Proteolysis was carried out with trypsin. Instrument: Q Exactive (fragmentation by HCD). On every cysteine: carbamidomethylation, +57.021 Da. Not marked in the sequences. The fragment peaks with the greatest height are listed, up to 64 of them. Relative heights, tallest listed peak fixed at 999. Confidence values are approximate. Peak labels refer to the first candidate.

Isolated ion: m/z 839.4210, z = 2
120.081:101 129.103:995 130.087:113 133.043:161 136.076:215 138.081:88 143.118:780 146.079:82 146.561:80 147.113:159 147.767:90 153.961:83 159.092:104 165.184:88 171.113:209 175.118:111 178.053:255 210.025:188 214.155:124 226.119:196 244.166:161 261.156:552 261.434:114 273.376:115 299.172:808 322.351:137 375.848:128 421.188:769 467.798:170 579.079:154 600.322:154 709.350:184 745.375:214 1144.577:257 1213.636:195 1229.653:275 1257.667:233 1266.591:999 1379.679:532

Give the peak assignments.
1266.591: y(10); 129.103: y(1)-H2O; 299.172: b(3); 143.118: a(2); 421.188: y(3); 261.156: y(2); 1379.679: y(11); 1144.577: b(10); 1257.667: b(11); 171.113: b(2); 709.350: b(12)++; 133.043: imm. C(cam); 147.113: y(1); 130.087: y(1)-NH3; 159.092: imm. W

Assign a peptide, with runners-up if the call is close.
1. GIQLSSWRDTICNK	99%

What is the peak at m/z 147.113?
Ion: y(1). m/z: 147.113. Corresponds to the last residue (K), charge 1+.

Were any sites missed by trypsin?
Yes; the enzyme missed 1, after R8.